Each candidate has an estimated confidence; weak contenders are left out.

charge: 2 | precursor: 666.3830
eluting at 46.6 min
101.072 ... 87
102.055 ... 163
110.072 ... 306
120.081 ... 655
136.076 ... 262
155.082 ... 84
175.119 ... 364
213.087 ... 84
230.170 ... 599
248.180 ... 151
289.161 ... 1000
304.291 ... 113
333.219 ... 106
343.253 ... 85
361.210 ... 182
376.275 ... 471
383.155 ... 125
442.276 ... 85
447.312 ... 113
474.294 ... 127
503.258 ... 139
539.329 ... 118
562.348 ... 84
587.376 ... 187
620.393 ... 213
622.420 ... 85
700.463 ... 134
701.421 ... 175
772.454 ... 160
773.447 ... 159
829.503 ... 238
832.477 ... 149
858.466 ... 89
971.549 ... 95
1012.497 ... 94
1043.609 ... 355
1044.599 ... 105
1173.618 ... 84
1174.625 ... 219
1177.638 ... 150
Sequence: (tmt)-MILLEVN(deam)NR, probability 98%
PTMs: a TMT 6/10/11-plex tag on the N-terminus and deamidation on N7 | Chemical formula: C55[13C]4H103N14[15N]O17S | Monoisotopic mass: 1330.7482 Da | Precursor mass error: +2.5 ppm | Intensity explained: 46% | Precursor neutral mass: 1330.751 Da | Residues the ladder does not order: V6-N7
Matched peaks: 102.06 Imm-E; 175.12 y1; 230.17 whole tag; 289.16 y2; 333.22 a1; 361.21 b1; 474.29 b2; 503.26 y4; 587.38 b3; 700.46 b4; 829.50 b5; 858.47 y7; 971.55 y8; 1043.61 b7

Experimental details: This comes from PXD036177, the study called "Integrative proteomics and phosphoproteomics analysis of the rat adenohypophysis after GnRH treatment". Biological source: Rattus norvegicus. Conditions of this sample: material: adenohypophysis; multiplexed conditions: negative control and GnRH (gonadorelin) treated. Proteins were proteolysed with trypsin. The mass spectrometer used was Q Exactive HF, with HCD as the fragmentation method.